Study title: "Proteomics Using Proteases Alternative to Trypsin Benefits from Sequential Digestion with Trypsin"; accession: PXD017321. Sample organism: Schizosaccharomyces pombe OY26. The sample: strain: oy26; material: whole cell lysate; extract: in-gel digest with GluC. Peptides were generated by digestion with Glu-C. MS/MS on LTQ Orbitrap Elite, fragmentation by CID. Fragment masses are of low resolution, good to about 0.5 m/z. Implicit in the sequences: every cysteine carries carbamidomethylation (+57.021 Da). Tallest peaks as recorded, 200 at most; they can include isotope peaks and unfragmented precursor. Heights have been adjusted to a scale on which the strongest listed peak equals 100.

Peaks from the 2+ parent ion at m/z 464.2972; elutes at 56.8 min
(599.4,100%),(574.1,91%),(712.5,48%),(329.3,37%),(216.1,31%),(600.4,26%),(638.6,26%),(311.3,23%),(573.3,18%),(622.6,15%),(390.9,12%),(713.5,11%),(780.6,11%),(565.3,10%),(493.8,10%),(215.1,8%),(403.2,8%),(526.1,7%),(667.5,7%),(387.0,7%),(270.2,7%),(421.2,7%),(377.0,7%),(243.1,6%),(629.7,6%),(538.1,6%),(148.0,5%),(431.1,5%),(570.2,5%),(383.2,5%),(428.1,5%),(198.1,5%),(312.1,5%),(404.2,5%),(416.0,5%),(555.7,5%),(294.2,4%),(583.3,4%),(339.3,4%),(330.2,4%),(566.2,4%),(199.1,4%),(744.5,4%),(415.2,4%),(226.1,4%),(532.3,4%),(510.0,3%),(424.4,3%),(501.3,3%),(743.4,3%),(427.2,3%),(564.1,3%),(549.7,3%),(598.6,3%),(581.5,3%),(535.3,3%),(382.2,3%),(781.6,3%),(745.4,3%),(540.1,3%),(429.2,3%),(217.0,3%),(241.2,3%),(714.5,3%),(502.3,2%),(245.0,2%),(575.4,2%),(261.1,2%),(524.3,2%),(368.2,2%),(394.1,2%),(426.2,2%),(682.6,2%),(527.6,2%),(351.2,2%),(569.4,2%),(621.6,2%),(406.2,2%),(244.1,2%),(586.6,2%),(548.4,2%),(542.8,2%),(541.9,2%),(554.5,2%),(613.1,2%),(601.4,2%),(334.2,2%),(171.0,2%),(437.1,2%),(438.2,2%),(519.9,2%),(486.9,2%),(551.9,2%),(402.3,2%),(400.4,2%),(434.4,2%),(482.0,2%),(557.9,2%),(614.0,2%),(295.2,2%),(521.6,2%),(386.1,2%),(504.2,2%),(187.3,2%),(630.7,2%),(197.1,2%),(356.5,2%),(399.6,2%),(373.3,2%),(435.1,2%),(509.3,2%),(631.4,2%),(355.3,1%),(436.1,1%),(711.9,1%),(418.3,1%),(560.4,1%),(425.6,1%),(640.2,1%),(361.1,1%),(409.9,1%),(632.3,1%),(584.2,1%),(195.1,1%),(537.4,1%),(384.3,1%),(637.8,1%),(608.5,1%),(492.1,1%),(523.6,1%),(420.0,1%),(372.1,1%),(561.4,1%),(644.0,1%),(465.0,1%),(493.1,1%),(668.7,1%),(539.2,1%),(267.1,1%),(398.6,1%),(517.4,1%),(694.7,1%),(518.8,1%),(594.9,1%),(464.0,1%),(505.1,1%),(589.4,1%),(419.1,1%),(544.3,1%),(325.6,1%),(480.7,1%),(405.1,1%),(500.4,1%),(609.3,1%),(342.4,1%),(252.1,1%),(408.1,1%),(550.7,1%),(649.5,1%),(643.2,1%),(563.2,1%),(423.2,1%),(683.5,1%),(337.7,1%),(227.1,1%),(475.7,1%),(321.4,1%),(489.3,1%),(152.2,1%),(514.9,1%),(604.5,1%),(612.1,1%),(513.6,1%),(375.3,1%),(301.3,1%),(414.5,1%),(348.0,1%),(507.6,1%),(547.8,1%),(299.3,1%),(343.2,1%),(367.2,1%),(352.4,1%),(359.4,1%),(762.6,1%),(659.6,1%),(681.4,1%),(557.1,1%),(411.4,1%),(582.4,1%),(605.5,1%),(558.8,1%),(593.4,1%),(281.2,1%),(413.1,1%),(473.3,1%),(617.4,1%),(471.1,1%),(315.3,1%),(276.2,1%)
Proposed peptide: SKIPKLIE
Assignment confidence: 99%
Mods: none | Molecular formula: C43H78N10O12 | Monoisotopic mass: 926.5801 Da | Precursor mass error: -0.2 ppm | Share of listed intensity explained: 38% | Cleavages seen: 5 of 7 | Protein's organism: Schizosaccharomyces pombe | Observed mass: 926.580 Da | Residues whose order the peaks leave open: S1-K2, K5-L6
Annotated peaks: 148.0 is y1 | 198.1 is b2-H2O | 216.1 is b2 | 261.1 is y2 | 311.3 is b3-H2O | 329.3 is b3 | 390.9 is b7++ | 426.2 is b4 | 599.4 is y5 | 600.4 is y5 isotope | 667.5 is b6 | 668.7 is b6 isotope | 712.5 is y6 | 713.5 is y6 isotope | 780.6 is b7 | 781.6 is b7 isotope